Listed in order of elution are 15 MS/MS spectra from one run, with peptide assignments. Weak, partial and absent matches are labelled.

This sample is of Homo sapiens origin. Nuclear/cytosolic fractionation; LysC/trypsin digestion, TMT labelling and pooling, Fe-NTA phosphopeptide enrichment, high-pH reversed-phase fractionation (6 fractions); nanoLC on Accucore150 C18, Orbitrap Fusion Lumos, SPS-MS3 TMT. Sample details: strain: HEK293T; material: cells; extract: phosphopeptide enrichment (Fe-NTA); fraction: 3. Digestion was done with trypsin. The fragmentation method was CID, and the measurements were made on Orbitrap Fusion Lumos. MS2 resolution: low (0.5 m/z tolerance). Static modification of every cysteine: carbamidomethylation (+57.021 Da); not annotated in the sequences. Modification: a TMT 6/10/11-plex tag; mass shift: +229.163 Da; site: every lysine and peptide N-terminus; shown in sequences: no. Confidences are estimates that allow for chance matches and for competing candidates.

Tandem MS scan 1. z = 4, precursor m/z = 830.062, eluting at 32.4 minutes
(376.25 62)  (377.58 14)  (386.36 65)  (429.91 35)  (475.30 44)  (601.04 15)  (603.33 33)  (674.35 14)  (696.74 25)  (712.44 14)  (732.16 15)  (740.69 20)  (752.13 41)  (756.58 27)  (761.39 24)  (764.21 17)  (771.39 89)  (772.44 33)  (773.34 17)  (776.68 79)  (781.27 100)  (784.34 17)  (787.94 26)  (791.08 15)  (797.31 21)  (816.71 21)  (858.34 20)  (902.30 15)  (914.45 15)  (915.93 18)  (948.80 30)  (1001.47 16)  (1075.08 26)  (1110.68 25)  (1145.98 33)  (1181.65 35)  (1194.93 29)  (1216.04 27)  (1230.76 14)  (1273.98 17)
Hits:
1. QEDS[+79.9663]ES[+79.9663]S[+79.9663]EEES[+79.9663]DSEEAAASPAQVK 0.55
2. QEDS[+79.9663]ES[+79.9663]S[+79.9663]EEESDS[+79.9663]EEAAASPAQVK 0.20
3. none of these 0.25
Labelled peaks for the first candidate: y1 (376.25) | y5^2+ (386.36) | y6^2+ (429.91) | y2 (475.30) | y10^2+ (601.04) | y3 (603.33) | y4 (674.35) | y5 (771.39) | y5 13C (772.44) | y6 (858.34) | b12-98^2+ (902.30) | y15^2+ (914.45) | b15-98^2+ (1075.08) | b17-98^2+ (1145.98) | b18-98^2+ (1181.65) | b17^2+ (1194.93) | b18^2+ (1230.76) | b19^2+ (1273.98)

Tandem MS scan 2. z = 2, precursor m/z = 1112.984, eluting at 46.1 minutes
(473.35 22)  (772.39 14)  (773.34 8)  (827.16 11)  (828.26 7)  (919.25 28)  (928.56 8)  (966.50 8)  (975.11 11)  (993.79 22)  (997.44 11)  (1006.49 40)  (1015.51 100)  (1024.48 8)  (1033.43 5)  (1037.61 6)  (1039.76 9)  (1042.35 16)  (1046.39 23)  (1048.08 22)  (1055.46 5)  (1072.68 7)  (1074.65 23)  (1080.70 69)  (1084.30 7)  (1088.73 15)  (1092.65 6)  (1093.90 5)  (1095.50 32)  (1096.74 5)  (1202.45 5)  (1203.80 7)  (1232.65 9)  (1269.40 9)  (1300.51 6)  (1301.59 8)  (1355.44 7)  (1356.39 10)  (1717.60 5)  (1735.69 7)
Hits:
1. YS[+79.9663]PTS[+79.9663]PTYS[+79.9663]PTTPK 0.55
2. YSPT[+79.9663]S[+79.9663]PTYS[+79.9663]PTTPK 0.05
3. YS[+79.9663]PT[+79.9663]SPTYS[+79.9663]PTTPK 0.05
4. none of these 0.35
Labelled peaks for the first candidate: y2 (473.35) | y5 (772.39) | y5 13C (773.34) | b5-98 (827.16) | b5-98 13C (828.26) | a7 (1095.50) | y9-98 (1202.45) | y8 (1203.80) | y9 (1300.51) | b9-98 (1355.44) | b12-17 (1735.69)

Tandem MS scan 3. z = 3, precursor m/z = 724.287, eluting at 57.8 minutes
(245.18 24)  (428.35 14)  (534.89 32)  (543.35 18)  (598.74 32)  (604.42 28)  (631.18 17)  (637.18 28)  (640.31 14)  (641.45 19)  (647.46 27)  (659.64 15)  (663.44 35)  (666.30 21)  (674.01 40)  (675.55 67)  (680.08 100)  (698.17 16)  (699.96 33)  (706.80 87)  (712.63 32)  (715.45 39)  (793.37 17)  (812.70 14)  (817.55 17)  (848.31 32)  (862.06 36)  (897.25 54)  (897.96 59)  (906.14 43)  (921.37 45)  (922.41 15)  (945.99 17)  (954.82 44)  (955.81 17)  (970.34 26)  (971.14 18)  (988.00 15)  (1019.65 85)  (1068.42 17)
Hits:
1. VVDYSQFQES[+79.9663]DDADED 0.90
Modifications: phosphorylation on S10; Formula: C85[13C]4H129N19[15N]O41P; From protein: Nuclear ubiquitous casein and cyclin-dependent kinase substrate 1 (NUCKS1, Q9H1E3); Position in protein: 10-25; Peptide ends: one end was not made by the enzyme
Labelled peaks: y2-18 (245.18) | b2 (428.35) | b3 (543.35) | b8^2+ (598.74) | b9^2+ (663.44) | b10-98^2+ (698.17) | b5 (793.37) | b12-98^2+ (812.70) | b13-98^2+ (848.31) | b12^2+ (862.06) | b13^2+ (897.25) | b14-98^2+ (906.14) | b6 (921.37) | b6 13C (922.41) | b14-18^2+ (945.99) | b14^2+ (954.82) | b15-98^2+ (970.34) | b15^2+ (1019.65) | b7 (1068.42)

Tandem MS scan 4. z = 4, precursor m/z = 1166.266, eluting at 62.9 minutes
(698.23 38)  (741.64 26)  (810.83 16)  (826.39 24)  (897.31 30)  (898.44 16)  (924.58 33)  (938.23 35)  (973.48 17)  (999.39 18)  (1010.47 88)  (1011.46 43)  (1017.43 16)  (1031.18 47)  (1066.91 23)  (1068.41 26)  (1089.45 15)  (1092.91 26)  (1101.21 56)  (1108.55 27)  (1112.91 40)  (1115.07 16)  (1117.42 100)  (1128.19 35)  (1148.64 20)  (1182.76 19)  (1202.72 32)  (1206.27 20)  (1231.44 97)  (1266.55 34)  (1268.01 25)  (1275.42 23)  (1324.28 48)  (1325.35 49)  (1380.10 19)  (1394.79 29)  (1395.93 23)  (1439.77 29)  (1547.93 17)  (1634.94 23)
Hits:
1. FTGYQAIQQQSSSETEGEGGNTADASS[+79.9663]EEEGDRVEEDGK isolated at M+1 0.45
2. FTGYQAIQQQSSSETEGEGGNTADAS[+79.9663]SEEEGDRVEEDGK isolated at M+1 0.30
3. FTGYQAIQQQSSSETEGEGGN[+0.9840]TADAS[+79.9663]SEEEGDRVEEDGK 0.05
4. none of these 0.20
From protein: Hepatoma-derived growth factor-related protein 3 (HDGFL3, Q9Y3E1); Position in protein: 96-134
Labelled peaks for the first candidate: b4 (698.23) | y12^2+ (810.83) | b5 (826.39) | b6 (897.31) | b6 13C (898.44) | y15-98^2+ (924.58) | y15^2+ (973.48) | b7 (1010.47) | b7 13C (1011.46) | y17-98^2+ (1017.43) | y16^2+ (1031.18) | y20^2+ (1202.72) | y21^2+ (1231.44) | b9 (1266.55) | y23^2+ (1324.28) | b10 (1394.79) | b10 13C (1395.93)

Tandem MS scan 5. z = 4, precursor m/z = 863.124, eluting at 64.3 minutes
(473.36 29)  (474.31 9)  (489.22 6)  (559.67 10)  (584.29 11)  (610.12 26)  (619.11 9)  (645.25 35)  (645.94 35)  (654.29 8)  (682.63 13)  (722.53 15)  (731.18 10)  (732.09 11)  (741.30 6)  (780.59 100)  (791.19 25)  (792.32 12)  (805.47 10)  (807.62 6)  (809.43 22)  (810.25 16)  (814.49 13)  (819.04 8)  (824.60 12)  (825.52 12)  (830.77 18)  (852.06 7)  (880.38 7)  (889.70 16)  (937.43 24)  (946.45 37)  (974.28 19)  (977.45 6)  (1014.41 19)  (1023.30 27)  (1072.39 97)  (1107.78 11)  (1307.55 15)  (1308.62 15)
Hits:
1. TLS[+79.9663]PTPASATAPTSQGIPTS[+79.9663]DEES[+79.9663]T[+79.9663]PK 0.15
2. TLS[+79.9663]PTPASATAPTSQGIPT[+79.9663]S[+79.9663]DEEST[+79.9663]PK 0.15
3. TLS[+79.9663]PTPASATAPTS[+79.9663]QGIPTS[+79.9663]DEEST[+79.9663]PK 0.10
4. TLS[+79.9663]PTPAS[+79.9663]ATAPTSQGIPTS[+79.9663]DEEST[+79.9663]PK 0.10
5. none of these 0.50
Labelled peaks for the first candidate: y2 (473.36) | y2 13C (474.31) | b7^2+ (489.22) | y3 (654.29) | y10^2+ (780.59) | b5 (809.43) | b15-18^2+ (852.06) | b16^2+ (889.70) | b17^2+ (946.45) | b7 (977.45) | y15-18^2+ (1014.41) | y15^2+ or y16-98^2+ (1023.30) | y16^2+ (1072.39) | y17^2+ (1107.78) | b11 (1307.55) | b11 13C (1308.62)

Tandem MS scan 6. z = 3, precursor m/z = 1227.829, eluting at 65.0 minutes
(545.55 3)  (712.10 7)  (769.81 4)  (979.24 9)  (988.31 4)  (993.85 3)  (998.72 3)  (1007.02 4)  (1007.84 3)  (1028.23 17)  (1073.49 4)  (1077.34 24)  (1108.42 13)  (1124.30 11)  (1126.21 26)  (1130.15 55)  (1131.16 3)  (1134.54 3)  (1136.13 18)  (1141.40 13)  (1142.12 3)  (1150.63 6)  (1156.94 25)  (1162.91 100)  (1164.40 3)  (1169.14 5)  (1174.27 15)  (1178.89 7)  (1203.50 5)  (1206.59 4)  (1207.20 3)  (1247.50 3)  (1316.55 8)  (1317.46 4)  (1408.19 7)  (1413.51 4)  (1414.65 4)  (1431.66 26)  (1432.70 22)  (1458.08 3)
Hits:
1. DEVFHTDQDDPS[+79.9663]S[+79.9663]S[+79.9663]DDEGM[+15.9949]PYTRPVK 0.80
2. none of these 0.20
Labelled peaks: y10^2+ (712.10) | y22^3+ (988.31) | y14^2+ (993.85) | y15-98^2+ (1028.23) | b7 (1073.49) | y15^2+ (1077.34) | y16^2+ (1126.21) | b16^2+ (1130.15) | y17-98^2+ (1134.54) | b18-98^2+ or y17-18^2+ (1174.27) | b9 (1316.55) | b9 13C (1317.46) | b10 (1431.66) | b10 13C (1432.70)

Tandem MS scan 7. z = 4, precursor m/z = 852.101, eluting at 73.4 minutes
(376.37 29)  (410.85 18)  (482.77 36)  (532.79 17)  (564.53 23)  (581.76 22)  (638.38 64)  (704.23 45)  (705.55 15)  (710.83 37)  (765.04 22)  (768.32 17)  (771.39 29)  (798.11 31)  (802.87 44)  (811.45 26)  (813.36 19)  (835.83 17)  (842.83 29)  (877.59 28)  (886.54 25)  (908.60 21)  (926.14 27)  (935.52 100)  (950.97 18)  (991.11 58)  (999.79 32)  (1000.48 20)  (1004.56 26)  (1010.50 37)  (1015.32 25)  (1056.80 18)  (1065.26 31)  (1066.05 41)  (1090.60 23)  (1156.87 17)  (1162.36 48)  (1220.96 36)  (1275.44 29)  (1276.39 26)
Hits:
1. DS[+79.9663]GSDEDFLMEDDDDS[+79.9663]DYGSSKK isolated at M+1 0.50
2. DSGS[+79.9663]DEDFLMEDDDDS[+79.9663]DYGSSKK isolated at M+1 0.40
From protein: Nuclear ubiquitous casein and cyclin-dependent kinase substrate 1 (NUCKS1, Q9H1E3); Position in protein: 129-151
Labelled peaks for the first candidate: y1 (376.37) | y3^2+ (410.85) | y5^2+ (482.77) | y6^2+ (564.53) | b8^2+ (581.76) | y8^2+ (705.55) | y14^3+ (710.83) | b11^2+ (768.32) | b5 or y10-98^2+ (771.39) | y17^3+ (835.83) | y12-98^2+ (886.54) | y12^2+ (935.52) | y13-98^2+ (950.97) | y13^2+ (999.79) | b7 (1015.32) | y14^2+ (1065.26) | b17-98^2+ (1090.60) | b8 (1162.36) | b18^2+ (1220.96) | b9 (1275.44) | b9 13C (1276.39)

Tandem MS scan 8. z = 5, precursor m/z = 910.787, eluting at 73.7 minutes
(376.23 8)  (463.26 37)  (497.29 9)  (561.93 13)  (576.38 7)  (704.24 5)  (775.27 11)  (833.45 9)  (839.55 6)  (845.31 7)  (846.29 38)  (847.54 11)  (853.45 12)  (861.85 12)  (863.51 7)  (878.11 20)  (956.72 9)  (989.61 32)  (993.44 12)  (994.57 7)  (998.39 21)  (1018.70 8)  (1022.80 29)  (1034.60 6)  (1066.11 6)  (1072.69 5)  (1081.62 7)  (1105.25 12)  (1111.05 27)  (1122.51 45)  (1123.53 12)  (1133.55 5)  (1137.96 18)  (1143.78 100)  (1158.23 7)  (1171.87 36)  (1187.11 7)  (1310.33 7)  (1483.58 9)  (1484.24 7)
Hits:
1. ETDEAAFEPDYNESDSESNVS[+79.9663]VKEEES[+79.9663]S[+79.9663]GNISK 0.15
2. ETDEAAFEPDYNES[+79.9663]DSESNVSVKEEES[+79.9663]S[+79.9663]GNISK 0.05
3. ETDEAAFEPDYNESDS[+79.9663]ESNVSVKEEES[+79.9663]S[+79.9663]GNISK 0.05
4. ETDEAAFEPDYNESDSES[+79.9663]NVSVKEEES[+79.9663]S[+79.9663]GNISK 0.05
5. none of these 0.70
Labelled peaks for the first candidate: y1 (376.23) | y2 (463.26) | b7^2+ (497.29) | b8^2+ (561.93) | y3 (576.38) | b4 (704.24) | b5 (775.27) | b6 (846.29) | b7 (993.44) | b7 13C (994.57) | y22^3+ (1018.70) | y23^3+ (1072.69) | y24^3+ or y25-98^3+ (1111.05) | b8 (1122.51) | y25^3+ (1143.78)

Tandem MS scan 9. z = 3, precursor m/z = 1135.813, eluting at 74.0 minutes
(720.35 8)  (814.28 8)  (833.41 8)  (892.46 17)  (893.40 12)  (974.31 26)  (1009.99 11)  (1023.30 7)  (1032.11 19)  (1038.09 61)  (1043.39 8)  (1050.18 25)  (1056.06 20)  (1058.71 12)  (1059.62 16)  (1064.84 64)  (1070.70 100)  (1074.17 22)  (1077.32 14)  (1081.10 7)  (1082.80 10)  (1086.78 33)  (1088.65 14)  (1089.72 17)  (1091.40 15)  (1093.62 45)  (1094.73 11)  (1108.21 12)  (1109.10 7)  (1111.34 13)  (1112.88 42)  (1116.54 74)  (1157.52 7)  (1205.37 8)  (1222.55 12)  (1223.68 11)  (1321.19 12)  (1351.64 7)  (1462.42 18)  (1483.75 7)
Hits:
1. LPQQDHT[+79.9663]TT[+79.9663]TDS[+79.9663]EMEEPYLQESK 0.15
2. LPQQDHT[+79.9663]T[+79.9663]TTDS[+79.9663]EMEEPYLQESK 0.15
3. LPQQDHT[+79.9663]TTT[+79.9663]DS[+79.9663]EMEEPYLQESK 0.15
4. LPQQDHTT[+79.9663]T[+79.9663]TDS[+79.9663]EMEEPYLQESK 0.10
5. none of these 0.45
Labelled peaks for the first candidate: y4 (720.35) | b11^2+ (814.28) | y5 (833.41) | b15-98^2+ (1043.39) | y15^2+ (1088.65) | y7 (1093.62) | y7 13C (1094.73) | b16-98^2+ (1108.21) | b17^2+ (1205.37) | y8 (1222.55) | y8 13C (1223.68) | y9 (1351.64)

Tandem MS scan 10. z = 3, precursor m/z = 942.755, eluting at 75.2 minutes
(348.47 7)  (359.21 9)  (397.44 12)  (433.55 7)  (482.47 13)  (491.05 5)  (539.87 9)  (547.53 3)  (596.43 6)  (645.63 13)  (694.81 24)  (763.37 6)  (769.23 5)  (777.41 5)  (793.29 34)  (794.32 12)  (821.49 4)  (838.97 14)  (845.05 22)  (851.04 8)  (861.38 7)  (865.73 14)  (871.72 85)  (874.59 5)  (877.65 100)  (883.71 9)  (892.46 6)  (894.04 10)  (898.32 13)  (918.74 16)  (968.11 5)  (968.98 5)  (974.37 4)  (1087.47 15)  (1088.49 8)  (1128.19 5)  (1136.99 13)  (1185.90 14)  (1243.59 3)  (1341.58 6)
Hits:
1. AGMSSNQSIS[+79.9663]S[+79.9663]PVLDAVPRT[+79.9663]PSR 0.30
2. AGMSSNQS[+79.9663]ISS[+79.9663]PVLDAVPRT[+79.9663]PSR 0.25
3. AGMS[+79.9663]SNQSISS[+79.9663]PVLDAVPRT[+79.9663]PSR 0.10
4. AGMSS[+79.9663]NQSISS[+79.9663]PVLDAVPRT[+79.9663]PSR 0.05
5. none of these 0.30
Labelled peaks for the first candidate: y3 (359.21) | y8-98^2+ (433.55) | y8^2+ (482.47) | y9-98^2+ (491.05) | y9^2+ or y4 (539.87) | y10-98^2+ (547.53) | y10^2+ (596.43) | y11^2+ or y12-98^2+ (645.63) | y12^2+ (694.81) | b6 (777.41) | y6 (793.29) | y14^2+ (861.38) | b15-98^2+ (883.71) | y7 (892.46) | b16-98^2+ (918.74) | b8-18 (974.37) | b9-18 (1087.47) | y21-98^2+ or b20-98^2+ (1185.90) | b11-98 (1341.58)

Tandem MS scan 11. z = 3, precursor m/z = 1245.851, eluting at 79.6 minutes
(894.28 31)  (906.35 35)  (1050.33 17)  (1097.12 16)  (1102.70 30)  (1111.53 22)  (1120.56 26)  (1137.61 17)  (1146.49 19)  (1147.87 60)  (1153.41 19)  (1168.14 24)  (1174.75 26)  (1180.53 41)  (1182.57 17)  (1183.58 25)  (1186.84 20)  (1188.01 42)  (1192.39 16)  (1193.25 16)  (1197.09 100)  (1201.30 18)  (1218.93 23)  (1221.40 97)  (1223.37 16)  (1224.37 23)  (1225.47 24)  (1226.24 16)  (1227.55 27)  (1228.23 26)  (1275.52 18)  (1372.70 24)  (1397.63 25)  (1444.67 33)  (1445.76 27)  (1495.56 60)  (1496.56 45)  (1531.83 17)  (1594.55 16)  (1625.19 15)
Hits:
1. ATEDFLGSSSGYSSEDDYVGYS[+79.9663]DVDQQSSSSR isolated at M+1 0.30
2. ATEDFLGSSSGYSSEDDYVGYSDVDQQS[+79.9663]SSSR isolated at M+1 0.15
3. ATEDFLGSSSGYSSEDDYVGYSDVDQQSS[+79.9663]SSR isolated at M+1 0.15
4. ATEDFLGSSSGYSSEDDYVGYSDVDQQSSSS[+79.9663]R isolated at M+1 0.15
5. none of these 0.25
Labelled peaks for the first candidate: y8 (894.28) | b6 (906.35) | y20-98^2+ (1097.12) | y19^2+ (1102.70) | b19-18^2+ (1111.53) | b19^2+ (1120.56) | b9 (1137.61) | b21-18^2+ (1221.40) | b10 (1224.37) | y21^2+ (1227.55) | y11 (1275.52) | y13-98 (1397.63) | b12 (1444.67) | b12 13C (1445.76) | y13 (1495.56) | y13 13C (1496.56) | y14 (1594.55)

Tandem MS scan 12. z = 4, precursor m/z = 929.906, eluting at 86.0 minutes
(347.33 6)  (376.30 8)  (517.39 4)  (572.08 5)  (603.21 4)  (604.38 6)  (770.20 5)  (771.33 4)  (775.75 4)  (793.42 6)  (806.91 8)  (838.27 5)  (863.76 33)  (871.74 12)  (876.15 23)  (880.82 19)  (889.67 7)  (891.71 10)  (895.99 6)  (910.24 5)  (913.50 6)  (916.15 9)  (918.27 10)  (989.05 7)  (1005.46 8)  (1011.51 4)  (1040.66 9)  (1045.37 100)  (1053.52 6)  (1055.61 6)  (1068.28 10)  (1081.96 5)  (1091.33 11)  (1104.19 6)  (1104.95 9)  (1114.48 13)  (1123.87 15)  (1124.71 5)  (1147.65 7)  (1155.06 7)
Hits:
1. SLTDPSQESHTEAIS[+79.9663]DAETSSS[+79.9663]DISFSGIATR isolated at M+1 0.10
2. SLTDPSQESHTEAIS[+79.9663]DAETSS[+79.9663]SDISFSGIATR isolated at M+1 0.05
3. SLTDPSQESHTEAIS[+79.9663]DAETSSSDIS[+79.9663]FSGIATR isolated at M+1 0.05
4. SLTDPSQESHTEAIS[+79.9663]DAETS[+79.9663]SSDISFSGIATR isolated at M+1 0.05
5. none of these 0.75
Labelled peaks for the first candidate: y3 (347.33) | y7^2+ (376.30) | y5 (517.39) | y6 (604.38) | b13^2+ (806.91) | y8 (838.27) | b14^2+ or y17-98^2+ (863.76) | b18-98^2+ (1055.61) | b18^2+ (1104.95) | b19^2+ (1155.06)

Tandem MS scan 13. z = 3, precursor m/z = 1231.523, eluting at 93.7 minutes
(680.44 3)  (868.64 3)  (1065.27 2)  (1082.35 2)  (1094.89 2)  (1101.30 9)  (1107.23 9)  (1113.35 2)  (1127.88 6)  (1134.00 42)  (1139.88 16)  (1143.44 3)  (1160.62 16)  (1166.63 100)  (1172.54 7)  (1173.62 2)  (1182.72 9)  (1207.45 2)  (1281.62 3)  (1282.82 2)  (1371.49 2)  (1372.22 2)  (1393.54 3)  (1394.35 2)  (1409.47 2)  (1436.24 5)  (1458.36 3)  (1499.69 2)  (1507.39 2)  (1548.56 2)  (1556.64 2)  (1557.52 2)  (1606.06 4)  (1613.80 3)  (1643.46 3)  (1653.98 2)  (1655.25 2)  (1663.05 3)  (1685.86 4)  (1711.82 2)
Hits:
1. RNPWS[+79.9663]DDES[+79.9663]KSES[+79.9663]DLEET[+79.9663]EPVVIPR 0.30
2. RNPWS[+79.9663]DDES[+79.9663]KS[+79.9663]ESDLEET[+79.9663]EPVVIPR 0.25
3. RNPWS[+79.9663]DDES[+79.9663]KS[+79.9663]ES[+79.9663]DLEETEPVVIPR 0.25
4. RNPWS[+79.9663]DDESKS[+79.9663]ES[+79.9663]DLEET[+79.9663]EPVVIPR 0.15
From protein: DNA topoisomerase 2-beta (TOP2B, Q02880); Position in protein: 1332-1356
Labelled peaks for the first candidate: y6 (680.44) | b10-98^2+ (868.64) | y17-98^2+ (1143.44) | b14^2+ (1166.63) | a8 (1281.62) | b18-98^2+ (1393.54) | b19-98^2+ (1458.36) | b22-98^2+ (1606.06)

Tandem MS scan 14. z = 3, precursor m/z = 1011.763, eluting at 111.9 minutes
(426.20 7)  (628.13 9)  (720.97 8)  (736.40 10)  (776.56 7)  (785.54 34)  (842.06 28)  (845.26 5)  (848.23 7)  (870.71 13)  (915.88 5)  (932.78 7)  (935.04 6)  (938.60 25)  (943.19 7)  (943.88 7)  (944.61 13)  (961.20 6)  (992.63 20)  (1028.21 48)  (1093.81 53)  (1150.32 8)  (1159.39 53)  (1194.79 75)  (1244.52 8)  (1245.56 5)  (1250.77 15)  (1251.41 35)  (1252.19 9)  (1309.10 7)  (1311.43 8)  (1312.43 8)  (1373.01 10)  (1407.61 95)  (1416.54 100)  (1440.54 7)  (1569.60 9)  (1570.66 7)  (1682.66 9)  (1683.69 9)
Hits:
1. ALGGEDS[+79.9663]ENEEELGDEAMMALDQSLA 0.60
2. none of these 0.40
Labelled peaks: y6-18 (628.13) | b11^2+ (720.97) | b12-98^2+ (736.40) | b12^2+ (785.54) | b13^2+ (842.06) | y8 (848.23) | b14^2+ (870.71) | b16-98^2+ (943.19) | b16^2+ (992.63) | b17^2+ (1028.21) | b18^2+ (1093.81) | b19^2+ (1159.39) | b20^2+ (1194.79) | y22-18^2+ (1244.52) | b21^2+ (1251.41) | b10 (1311.43) | b10 13C (1312.43) | b23^2+ (1373.01) | b24^2+ (1416.54) | b11 (1440.54) | b12 (1569.60) | b12 13C (1570.66) | b13 (1682.66) | b13 13C (1683.69)

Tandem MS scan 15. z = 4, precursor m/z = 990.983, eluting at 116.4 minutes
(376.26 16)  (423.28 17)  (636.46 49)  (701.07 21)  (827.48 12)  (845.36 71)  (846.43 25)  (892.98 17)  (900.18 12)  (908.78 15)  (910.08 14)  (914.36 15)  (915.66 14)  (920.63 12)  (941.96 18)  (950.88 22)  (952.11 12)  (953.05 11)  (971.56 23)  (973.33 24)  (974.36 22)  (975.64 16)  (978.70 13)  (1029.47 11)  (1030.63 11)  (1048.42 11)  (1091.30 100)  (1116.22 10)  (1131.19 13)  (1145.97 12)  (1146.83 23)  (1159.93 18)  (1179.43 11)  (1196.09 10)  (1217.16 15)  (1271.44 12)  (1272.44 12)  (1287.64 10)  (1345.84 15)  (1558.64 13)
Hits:
1. ETINNLDTSSS[+79.9663]DFTILQEIEEPSLEPENEK isolated at M+1 0.25
2. ETINNLDTS[+79.9663]SSDFTILQEIEEPSLEPENEK isolated at M+1 0.15
3. ETINNLDTSS[+79.9663]SDFTILQEIEEPSLEPENEK isolated at M+1 0.15
4. ETINNLDTSSSDFT[+79.9663]ILQEIEEPSLEPENEK isolated at M+1 0.10
5. none of these 0.35
Labelled peaks for the first candidate: y1 (376.26) | y5^2+ (423.28) | y9^2+ (636.46) | y5 (845.36) | y5 13C (846.43) | b6 (914.36) | b7 (1029.47) | b18^2+ (1159.93) | y9 or b20-18^2+ (1271.44) | b25^2+ or a12 (1558.64)